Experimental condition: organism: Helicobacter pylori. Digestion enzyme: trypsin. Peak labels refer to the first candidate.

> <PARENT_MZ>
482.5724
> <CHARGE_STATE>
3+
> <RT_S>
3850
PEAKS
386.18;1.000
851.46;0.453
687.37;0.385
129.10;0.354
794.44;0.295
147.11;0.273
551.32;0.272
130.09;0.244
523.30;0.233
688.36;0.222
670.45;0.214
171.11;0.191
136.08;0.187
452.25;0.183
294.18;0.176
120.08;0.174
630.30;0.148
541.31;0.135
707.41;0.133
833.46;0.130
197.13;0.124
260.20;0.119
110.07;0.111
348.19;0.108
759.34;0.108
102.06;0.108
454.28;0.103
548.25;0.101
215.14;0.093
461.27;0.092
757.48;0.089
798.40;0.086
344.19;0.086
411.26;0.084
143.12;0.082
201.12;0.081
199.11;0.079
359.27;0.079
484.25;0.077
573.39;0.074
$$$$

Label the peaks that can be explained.
102.06 immonium E, 120.08 immonium F, 129.10 y1-H2O, 130.09 y1-NH3, 147.11 y1, 344.19 y6(2+), 348.19 y3, 386.18 b3, 461.27 y4, 630.30 b5, 687.37 y6, 759.34 b6, 798.40 y7-H2O

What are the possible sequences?
1. RDNPFEPEINSK	99%